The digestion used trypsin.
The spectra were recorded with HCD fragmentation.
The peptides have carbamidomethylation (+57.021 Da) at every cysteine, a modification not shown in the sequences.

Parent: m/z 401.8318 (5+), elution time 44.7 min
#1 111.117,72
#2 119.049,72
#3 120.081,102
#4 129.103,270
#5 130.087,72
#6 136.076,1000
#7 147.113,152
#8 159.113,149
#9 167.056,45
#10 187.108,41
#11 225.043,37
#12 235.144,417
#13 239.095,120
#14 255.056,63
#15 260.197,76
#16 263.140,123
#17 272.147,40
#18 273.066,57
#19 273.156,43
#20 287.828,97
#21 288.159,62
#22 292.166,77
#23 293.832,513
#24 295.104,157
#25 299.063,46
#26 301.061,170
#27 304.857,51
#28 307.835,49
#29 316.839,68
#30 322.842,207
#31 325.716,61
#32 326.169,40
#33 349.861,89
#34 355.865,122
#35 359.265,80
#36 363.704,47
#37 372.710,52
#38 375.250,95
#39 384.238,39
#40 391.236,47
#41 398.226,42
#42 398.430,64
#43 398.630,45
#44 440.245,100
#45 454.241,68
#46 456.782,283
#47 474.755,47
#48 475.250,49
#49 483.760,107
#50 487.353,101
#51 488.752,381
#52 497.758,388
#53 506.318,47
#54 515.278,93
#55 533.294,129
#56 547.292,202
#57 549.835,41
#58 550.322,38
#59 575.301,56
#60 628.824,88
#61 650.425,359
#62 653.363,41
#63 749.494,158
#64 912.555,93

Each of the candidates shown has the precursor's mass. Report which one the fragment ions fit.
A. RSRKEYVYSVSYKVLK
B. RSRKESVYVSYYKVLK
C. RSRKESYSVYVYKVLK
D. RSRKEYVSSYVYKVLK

Answer C: RSRKESYSVYVYKVLK. How many b and y ions does each candidate match? 6 for A, 8 for B, 17 for C and 13 for D.

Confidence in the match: 99%
Peak identities:
129.103 y1-H2O
130.087 y1-NH3
136.076 immonium Y
147.113 y1
159.113 SV-CO internal
187.108 SV internal
235.144 VY-CO internal
260.197 y2
263.140 VY internal
292.166 YK internal
304.857 y7³⁺
325.716 y5²⁺
359.265 y3
363.704 b6-H2O²⁺
372.710 b6²⁺
375.250 y6²⁺
391.236 VYK internal
398.226 prec-H2O⁵⁺
398.430 prec-NH3⁵⁺
398.630 prec-NH3⁵⁺ iso1
454.241 b7²⁺
456.782 y7²⁺
488.752 b8-H2O²⁺
497.758 b8²⁺
506.318 y8²⁺
547.292 b9²⁺
549.835 y9²⁺
628.824 b10²⁺
650.425 y5
749.494 y6
912.555 y7